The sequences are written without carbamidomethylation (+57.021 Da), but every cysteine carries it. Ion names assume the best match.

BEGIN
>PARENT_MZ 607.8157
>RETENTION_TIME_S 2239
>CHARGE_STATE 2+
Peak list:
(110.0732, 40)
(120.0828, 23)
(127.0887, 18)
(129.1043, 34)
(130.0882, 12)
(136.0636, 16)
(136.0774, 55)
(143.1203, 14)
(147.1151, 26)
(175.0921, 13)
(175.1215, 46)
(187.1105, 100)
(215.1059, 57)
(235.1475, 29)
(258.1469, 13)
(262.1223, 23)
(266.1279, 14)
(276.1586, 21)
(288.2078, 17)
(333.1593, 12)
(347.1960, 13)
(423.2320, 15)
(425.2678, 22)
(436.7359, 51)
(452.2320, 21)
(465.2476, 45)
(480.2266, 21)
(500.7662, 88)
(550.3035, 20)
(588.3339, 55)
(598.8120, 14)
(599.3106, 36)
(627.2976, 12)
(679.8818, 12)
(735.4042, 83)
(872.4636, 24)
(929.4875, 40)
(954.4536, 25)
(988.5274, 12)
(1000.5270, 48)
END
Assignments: 175.1215 (y1), 288.2078 (y2), 425.2678 (y3), 588.3339 (y4), 735.4042 (y5), 872.4636 (y6), 436.7359 (y6++), 929.4875 (y7), 465.2476 (y7++), 1000.5270 (y8), 500.7662 (y8++), 550.3035 (y9++), 215.1059 (b2), 480.2266 (b5), 627.2976 (b6), 187.1105 (a2), 258.1469 (a3), 452.2320 (a5), 598.8120 (parent-H2O++), 266.1279 (internal-AGH), 110.0732 (imm(H)), 120.0828 (imm(F)), 136.0774 (imm(Y))
Sequences that fit:
#1 DVAGHFYHLR	high
Modifications: none
Elemental formula: C56H79N17O14
Precursor mass error: +14.5 ppm
Explained intensity: 73%
Cleavages seen: 9 of 9
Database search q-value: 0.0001
From protein: Valine--tRNA ligase (valS, A0A291C1F8)
Residues: 198-207
Protein's organism: Brochothrix thermosphacta
Measured neutral mass: 1213.617 Da
Order not shown by the fragments: none

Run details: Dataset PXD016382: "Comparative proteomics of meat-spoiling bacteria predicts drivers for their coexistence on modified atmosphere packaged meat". Experimental condition: material: bacterial cells; medium: meat simulation medium; time: exponential growth phase. Proteolysis was carried out with trypsin. Acquisition: HCD on Q Exactive HF-X.